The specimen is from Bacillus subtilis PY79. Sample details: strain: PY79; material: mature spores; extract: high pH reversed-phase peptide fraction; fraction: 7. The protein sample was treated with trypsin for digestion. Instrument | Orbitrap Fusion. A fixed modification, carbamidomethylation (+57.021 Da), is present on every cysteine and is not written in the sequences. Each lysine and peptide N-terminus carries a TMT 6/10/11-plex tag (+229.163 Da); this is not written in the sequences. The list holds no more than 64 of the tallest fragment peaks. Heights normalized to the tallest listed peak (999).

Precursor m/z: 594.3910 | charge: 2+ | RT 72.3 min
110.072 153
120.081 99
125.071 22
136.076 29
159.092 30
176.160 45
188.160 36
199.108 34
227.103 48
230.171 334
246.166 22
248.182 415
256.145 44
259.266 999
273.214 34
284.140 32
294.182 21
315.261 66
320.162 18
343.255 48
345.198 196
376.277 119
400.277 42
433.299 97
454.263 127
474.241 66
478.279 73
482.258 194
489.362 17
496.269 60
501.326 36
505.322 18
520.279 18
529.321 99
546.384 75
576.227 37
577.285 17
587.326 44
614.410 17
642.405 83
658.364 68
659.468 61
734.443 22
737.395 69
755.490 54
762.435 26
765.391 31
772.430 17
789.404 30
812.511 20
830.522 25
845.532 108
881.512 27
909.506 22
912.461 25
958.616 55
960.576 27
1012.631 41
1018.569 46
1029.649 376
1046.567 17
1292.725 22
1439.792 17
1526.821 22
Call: LGELLGK
Conf.: 0.95
Modifications: only the fixed ones; Molecular formula: C49[13C]8H100N10[15N]2O14; Monoisotopic mass: 1186.7691 Da; Mass error: -1.4 ppm; Observed mass: 1186.767 Da
What each peak is: 376.28 = y1, 433.30 = y2, 546.38 = y3, 659.47 = y4, 845.53 = y6, 343.26 = b1, 400.28 = b2, 529.32 = b3, 642.41 = b4, 755.49 = b5, 812.51 = b6, 315.26 = a1, 501.33 = a3, 614.41 = a4, 230.17 = intact tag